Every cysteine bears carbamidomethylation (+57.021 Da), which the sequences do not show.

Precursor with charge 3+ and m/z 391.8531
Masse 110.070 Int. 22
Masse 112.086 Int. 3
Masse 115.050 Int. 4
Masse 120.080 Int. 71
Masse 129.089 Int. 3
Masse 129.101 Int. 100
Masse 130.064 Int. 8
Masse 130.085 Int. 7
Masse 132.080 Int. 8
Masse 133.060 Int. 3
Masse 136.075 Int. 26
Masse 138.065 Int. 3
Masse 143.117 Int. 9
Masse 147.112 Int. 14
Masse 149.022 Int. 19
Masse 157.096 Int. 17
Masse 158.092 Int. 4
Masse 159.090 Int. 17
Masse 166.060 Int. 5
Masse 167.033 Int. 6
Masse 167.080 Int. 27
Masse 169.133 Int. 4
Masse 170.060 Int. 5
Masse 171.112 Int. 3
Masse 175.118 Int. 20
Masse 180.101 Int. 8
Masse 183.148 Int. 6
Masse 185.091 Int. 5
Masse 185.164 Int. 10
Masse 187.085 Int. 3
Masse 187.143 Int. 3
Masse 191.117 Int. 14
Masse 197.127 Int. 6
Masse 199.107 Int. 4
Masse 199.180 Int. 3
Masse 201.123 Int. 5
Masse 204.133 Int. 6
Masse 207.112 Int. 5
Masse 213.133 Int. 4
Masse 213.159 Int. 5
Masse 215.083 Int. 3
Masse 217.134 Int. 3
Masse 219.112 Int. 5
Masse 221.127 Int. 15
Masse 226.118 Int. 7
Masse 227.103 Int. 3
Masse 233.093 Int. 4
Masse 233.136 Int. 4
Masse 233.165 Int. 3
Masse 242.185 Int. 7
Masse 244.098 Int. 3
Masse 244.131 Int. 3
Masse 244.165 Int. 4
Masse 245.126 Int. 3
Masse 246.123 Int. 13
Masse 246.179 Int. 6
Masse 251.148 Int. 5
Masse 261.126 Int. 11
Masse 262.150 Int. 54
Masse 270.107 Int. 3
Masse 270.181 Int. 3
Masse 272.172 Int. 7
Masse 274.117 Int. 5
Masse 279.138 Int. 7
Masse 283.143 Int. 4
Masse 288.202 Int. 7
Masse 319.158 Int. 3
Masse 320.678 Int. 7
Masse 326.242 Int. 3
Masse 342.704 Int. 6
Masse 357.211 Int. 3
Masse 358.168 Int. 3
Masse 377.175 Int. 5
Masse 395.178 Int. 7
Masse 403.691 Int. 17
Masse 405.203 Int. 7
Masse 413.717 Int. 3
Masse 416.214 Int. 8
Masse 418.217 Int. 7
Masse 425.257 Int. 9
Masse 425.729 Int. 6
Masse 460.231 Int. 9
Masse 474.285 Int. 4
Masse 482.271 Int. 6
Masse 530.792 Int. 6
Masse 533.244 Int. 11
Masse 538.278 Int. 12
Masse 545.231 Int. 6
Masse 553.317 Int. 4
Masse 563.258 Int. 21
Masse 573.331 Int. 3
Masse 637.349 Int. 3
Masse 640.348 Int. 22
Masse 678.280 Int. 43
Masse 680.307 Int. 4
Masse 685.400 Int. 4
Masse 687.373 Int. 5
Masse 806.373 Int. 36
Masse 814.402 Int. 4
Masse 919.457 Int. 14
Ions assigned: 110.070 [Imm-H] | 112.086 [Imm-R-17] | 158.092 [y1-17] | 159.090 [Imm-W] | 175.118 [y1] | 213.133 [y3^2] | 233.093 [a2] | 288.202 [y2] | 320.678 [y5^2] | 405.203 [y6-17^2] | 413.717 [y6^2] | 425.257 [y3] | 553.317 [y4] | 640.348 [y5]
Peptide call: EMSWSQHLR (confidence 85%)
Molecular formula: C50H76N16O15S
Mass error: -1.9 ppm
Intensity explained: 13%
Observed mass: 1172.537 Da
Peptide ends: one end was not made by the enzyme

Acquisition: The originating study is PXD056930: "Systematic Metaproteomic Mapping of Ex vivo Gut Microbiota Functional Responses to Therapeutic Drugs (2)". Conditions of this sample: organism: human gut metagenome; material: feces (ex vivo cultured gut microbiota). The protein sample was treated with trypsin for digestion. Recorded with HCD fragmentation (instrument: Orbitrap Exploris 480).